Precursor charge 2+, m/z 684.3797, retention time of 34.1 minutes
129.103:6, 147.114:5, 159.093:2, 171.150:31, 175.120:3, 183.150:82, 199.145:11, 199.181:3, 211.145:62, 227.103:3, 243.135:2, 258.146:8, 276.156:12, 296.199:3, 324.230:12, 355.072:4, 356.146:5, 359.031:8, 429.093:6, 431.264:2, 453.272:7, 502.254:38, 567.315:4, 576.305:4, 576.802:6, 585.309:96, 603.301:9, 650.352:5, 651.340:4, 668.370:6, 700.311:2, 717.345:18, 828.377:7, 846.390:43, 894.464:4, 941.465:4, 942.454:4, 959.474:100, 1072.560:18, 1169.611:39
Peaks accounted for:
129.103 y1-H2O
147.114 y1
171.150 a2
183.150 internal PI-CO
199.145 b2
211.145 internal PI
227.103 internal PE
243.135 internal IE
258.146 y2-H2O
276.156 y2
296.199 b3
324.230 internal PII
356.146 internal PEE
453.272 internal PIIE
502.254 y4
567.315 internal PIIEN
576.305 y10-H2O^2
585.309 y10^2
603.301 y5
668.370 internal PIIENT
717.345 y6
828.377 y7-H2O
846.390 y7
941.465 y8-H2O
942.454 y8-NH3
959.474 y8
1072.560 y9
1169.611 y10
Call: VVPIIENTPEEK
Est. probability: 99%
Molecular formula: C61H102N14O21
Calculated mass: 1366.7344 Da
Error: +7.6 ppm
Explained intensity: 93%
Bond coverage: 9 of 11
Organism: Homo sapiens
Order not fixed by the main ion series: P9-E10

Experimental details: The sample is from Homo sapiens. Tandem mass spectra were obtained by HCD.